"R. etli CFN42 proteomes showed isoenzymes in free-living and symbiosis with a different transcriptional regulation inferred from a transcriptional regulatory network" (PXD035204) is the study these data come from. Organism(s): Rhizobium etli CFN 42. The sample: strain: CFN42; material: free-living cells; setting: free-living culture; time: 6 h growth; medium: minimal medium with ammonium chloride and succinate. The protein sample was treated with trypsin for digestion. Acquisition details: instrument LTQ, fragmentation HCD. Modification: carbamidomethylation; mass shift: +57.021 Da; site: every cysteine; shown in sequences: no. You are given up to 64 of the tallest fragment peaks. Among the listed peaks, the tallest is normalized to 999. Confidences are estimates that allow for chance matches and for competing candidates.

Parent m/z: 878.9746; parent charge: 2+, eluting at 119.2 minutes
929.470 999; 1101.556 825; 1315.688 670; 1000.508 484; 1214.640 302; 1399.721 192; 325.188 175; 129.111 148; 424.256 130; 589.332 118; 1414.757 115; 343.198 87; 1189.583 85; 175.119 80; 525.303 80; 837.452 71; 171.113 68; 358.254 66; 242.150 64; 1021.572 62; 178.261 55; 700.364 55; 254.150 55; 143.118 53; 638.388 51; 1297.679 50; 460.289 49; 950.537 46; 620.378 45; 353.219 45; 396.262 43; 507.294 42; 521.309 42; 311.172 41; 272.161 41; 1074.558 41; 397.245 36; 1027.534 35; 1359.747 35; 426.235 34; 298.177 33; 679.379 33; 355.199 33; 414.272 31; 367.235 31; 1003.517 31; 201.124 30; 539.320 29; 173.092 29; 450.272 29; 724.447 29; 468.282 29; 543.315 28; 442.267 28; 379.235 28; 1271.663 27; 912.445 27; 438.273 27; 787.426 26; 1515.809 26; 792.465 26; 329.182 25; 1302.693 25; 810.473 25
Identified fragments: 175.119 y1 +R; 460.289 y4 +ATI; 589.332 y5 +E; 929.470 y8 +PQD; 1000.508 y9 +A; 1101.556 y10 +T; 1214.640 y11 +L; 1315.688 y12 +T; 1414.757 y13 +V; 1515.809 y14 +T; 171.113 b2 +GI; 242.150 b3 +A; 343.198 b4 +T; 442.267 b5 +V; 543.315 b6 +T; 912.445 y8-NH3; 325.188 b4-H2O; 424.256 b5-H2O; 525.303 b6-H2O; 638.388 b7-H2O; 810.473 b9-H2O; 143.118 a2; 414.272 a5; 173.092 internal-AT; 201.124 internal-TV; 254.150 internal-ATV-H2O; 272.161 internal-ATV
Match: GIATVTLTAPQDEATIR (99%)
Modifications: none
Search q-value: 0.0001
Protein match: Conjugal transfer protein F (trbF, Q2K2Q8)
Protein positions: 187-203
Protein's organism: Rhizobium etli